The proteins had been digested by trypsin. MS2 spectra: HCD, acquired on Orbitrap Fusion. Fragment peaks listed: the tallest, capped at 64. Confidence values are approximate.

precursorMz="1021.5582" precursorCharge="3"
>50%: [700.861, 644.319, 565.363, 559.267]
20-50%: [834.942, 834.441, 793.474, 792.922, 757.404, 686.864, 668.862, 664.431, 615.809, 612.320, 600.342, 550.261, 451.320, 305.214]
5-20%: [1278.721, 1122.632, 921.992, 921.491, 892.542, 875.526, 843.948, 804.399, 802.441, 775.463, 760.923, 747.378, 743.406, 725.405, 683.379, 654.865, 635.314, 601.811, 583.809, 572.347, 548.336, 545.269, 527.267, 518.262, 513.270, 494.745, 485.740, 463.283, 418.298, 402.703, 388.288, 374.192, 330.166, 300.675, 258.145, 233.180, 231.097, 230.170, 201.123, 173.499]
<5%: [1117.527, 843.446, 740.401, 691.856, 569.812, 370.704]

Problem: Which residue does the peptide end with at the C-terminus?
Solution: K, lysine.

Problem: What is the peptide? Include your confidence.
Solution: [TMTpro]-GTHM[Oxidation]GPSEIGLLATVGVTEVEVNK[TMTpro] (prob. 0.99)

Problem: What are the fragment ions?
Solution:
451.320  y1
565.363  y2
664.431  y3
793.474  y4
892.542  y5
1122.632  y7
1278.721  y9
463.283  b2
600.342  b3
300.675  b3^2
747.378  b4
374.192  b4^2
804.399  b5
402.703  b5^2
494.745  b7^2
1117.527  b8
559.267  b8^2
615.809  b9^2
644.319  b10^2
700.861  b11^2
757.404  b12^2
792.922  b13^2
843.446  b14^2
921.491  b16^2
548.336  y2-NH3
775.463  y4-H2O
683.379  b4-CH4SO
740.401  b5-CH4SO
485.740  b7-H2O^2
550.261  b8-H2O^2
635.314  b10-H2O^2
691.856  b11-H2O^2
834.441  b14-H2O^2
572.347  a3
201.123  internal-TV
231.097  internal-TE
258.145  internal-TVG
330.166  internal-SEI
305.214  whole tag
834.942  b14-H2O^2 isotope
843.948  b14^2 isotope
921.992  b16^2 isotope

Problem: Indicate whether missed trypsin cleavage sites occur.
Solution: No site was missed.

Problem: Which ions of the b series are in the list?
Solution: b2, b3, b4, b5, b7, b8, b9, b10, b11, b12, b13, b14 and b16.

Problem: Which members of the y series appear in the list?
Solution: y1, y2, y3, y4, y5, y7 and y9.

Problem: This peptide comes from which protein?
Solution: Gephyrin (Gphn, Q03555), residues 506 to 529.